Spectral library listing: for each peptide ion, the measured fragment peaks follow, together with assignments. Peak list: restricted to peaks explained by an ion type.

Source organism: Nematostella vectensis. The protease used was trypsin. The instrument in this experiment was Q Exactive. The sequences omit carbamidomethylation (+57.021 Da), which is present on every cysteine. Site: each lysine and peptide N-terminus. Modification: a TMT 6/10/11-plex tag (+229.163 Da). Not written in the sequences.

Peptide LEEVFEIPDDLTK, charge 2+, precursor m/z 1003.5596
1) 120.081 7 = imm F
2) 230.169 100 = tag ion
3) 277.117 5 = int(FE)
4) 315.258 19 = a1
5) 328.113 7 = int(PDD)
6) 343.253 35 = b1
7) 376.185 2 = int(EVF)
8) 376.274 45 = y1
9) 441.196 3 = int(IPDD)
10) 444.300 9 = a2
11) 472.295 33 = b2
12) 477.322 24 = y2
13) 542.244 2 = int(PDDLT)
14) 573.342 17 = a3
15) 590.405 47 = y3
16) 601.337 69 = b3
17) 672.410 11 = a4
18) 700.405 45 = b4
19) 705.431 29 = y4
20) 819.479 5 = a5
21) 847.473 27 = b5
22) 899.501 3 = y6-H2O
23) 917.510 77 = y6
24) 948.520 10 = a6
25) 976.514 74 = b6
26) 1030.594 13 = y7
27) 1061.603 5 = a7
28) 1089.598 33 = b7
29) 1141.621 2 = y8-H2O
30) 1159.637 7 = y8
31) 1301.677 4 = b9
32) 1306.703 12 = y9
33) 1405.781 3 = y10
34) 1416.706 5 = b10
35) 1534.810 2 = y11
36) 1646.841 2 = y12-NH3
P(correct): 0.99

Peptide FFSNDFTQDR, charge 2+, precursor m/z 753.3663
1) 101.071 7 = imm Q
2) 112.087 10 = imm R-NH3
3) 120.081 33 = imm F
4) 158.092 11 = y1-NH3
5) 175.118 79 = y1
6) 230.112 4 = int(TQ)
7) 230.169 100 = tag ion
8) 273.119 5 = y2-NH3
9) 290.145 4 = y2
10) 349.242 17 = a1
11) 377.237 28 = b1
12) 401.176 4 = y3-NH3
13) 418.202 4 = y3
14) 496.311 4 = a2
15) 519.250 4 = y4
16) 524.306 11 = b2
17) 611.337 7 = b3
18) 666.318 45 = y5
19) 725.379 7 = b4
20) 781.346 4 = y6
21) 840.406 49 = b5
22) 895.386 3 = y7
23) 959.477 4 = a6
24) 982.419 12 = y8
25) 987.474 11 = b6
26) 1060.531 3 = a7
27) 1070.513 3 = b7-H2O
28) 1088.519 6 = b7
29) 1129.485 18 = y9
30) 1331.596 11 = b9
P(correct): 0.99

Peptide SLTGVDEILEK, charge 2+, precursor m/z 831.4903
1) 102.055 4 = imm E
2) 230.169 100 = tag ion
3) 245.076 3 = int(DE)
4) 289.206 10 = a1
5) 317.201 41 = b1
6) 376.275 60 = y1
7) 402.290 16 = a2
8) 412.275 3 = b2-H2O
9) 430.285 30 = b2
10) 487.307 7 = y2-H2O
11) 503.337 4 = a3
12) 505.317 33 = y2
13) 513.323 3 = b3-H2O
14) 531.332 21 = b3
15) 588.353 23 = b4
16) 618.400 33 = y3
17) 659.426 12 = a5
18) 687.421 16 = b5
19) 731.484 17 = y4
20) 802.448 49 = b6
21) 842.515 5 = y5-H2O
22) 860.526 30 = y5
23) 903.496 6 = a7
24) 931.490 41 = b7
25) 975.553 23 = y6
26) 1016.579 6 = a8
27) 1044.575 30 = b8
28) 1074.622 5 = y7
29) 1131.643 21 = y8
30) 1157.658 20 = b9
31) 1232.689 21 = y9
32) 1286.701 16 = b10
33) 1345.774 11 = y10
P(correct): 0.99

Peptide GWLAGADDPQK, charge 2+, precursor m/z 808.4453
1) 159.091 2 = imm W
2) 226.118 1 = int(PQ)
3) 230.169 45 = tag ion
4) 259.196 3 = a1
5) 287.190 15 = b1
6) 376.274 23 = y1
7) 445.274 13 = a2
8) 473.269 27 = b2
9) 504.332 4 = y2
10) 558.358 7 = a3
11) 583.375 2 = y3-H2O
12) 584.358 2 = y3-NH3
13) 586.353 22 = b3
14) 601.384 100 = y3
15) 629.394 2 = a4
16) 657.389 15 = b4
17) 698.402 1 = y4-H2O
18) 714.410 8 = b5
19) 716.411 10 = y4
20) 757.453 3 = a6
21) 785.446 5 = b6
22) 831.438 3 = y5
23) 900.473 15 = b7
24) 959.495 7 = y7
25) 997.489 1 = b8-H2O
26) 1015.500 50 = b8
27) 1030.533 8 = y8
28) 1143.617 3 = y9
29) 1240.610 2 = b10
30) 1329.694 1 = y10
P(correct): 0.99

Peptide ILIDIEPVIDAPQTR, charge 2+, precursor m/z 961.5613
1) 101.071 2 = imm Q
2) 112.087 2 = imm R-NH3
3) 158.091 2 = y1-NH3
4) 169.133 2 = int(PV-CO)
5) 175.118 12 = y1
6) 197.128 3 = int(PV)
7) 226.118 7 = int(PQ)
8) 229.118 1 = int(ID)
9) 230.169 45 = tag ion
10) 259.139 2 = y2-NH3
11) 276.165 2 = y2
12) 315.258 24 = a1
13) 327.165 2 = int(PQT)
14) 342.201 2 = int(LID)
15) 343.253 42 = b1
16) 425.238 4 = int(PVID)
17) 428.342 4 = a2
18) 441.244 1 = y8-H2O 2+
19) 456.337 37 = b2
20) 484.250 10 = y4-NH3
21) 501.276 10 = y4
22) 541.426 3 = a3
23) 554.306 2 = y5-H2O
24) 555.287 5 = y5-NH3
25) 569.420 14 = b3
26) 572.313 100 = y5
27) 670.313 1 = y6-NH3
28) 684.447 49 = b4
29) 687.339 3 = y6
30) 769.535 2 = a5
31) 797.530 14 = b5
32) 800.423 2 = y7
33) 898.578 3 = a6
34) 926.572 25 = b6
35) 996.544 24 = y9
36) 1023.626 2 = b7
37) 1107.573 1 = y10-H2O
38) 1122.693 4 = b8
39) 1125.585 7 = y10
40) 1235.776 2 = b9
41) 1238.670 18 = y11
42) 1350.804 10 = b10
43) 1353.696 13 = y12
44) 1421.840 2 = b11
45) 1466.781 9 = y13
46) 1579.864 12 = y14
P(correct): 0.99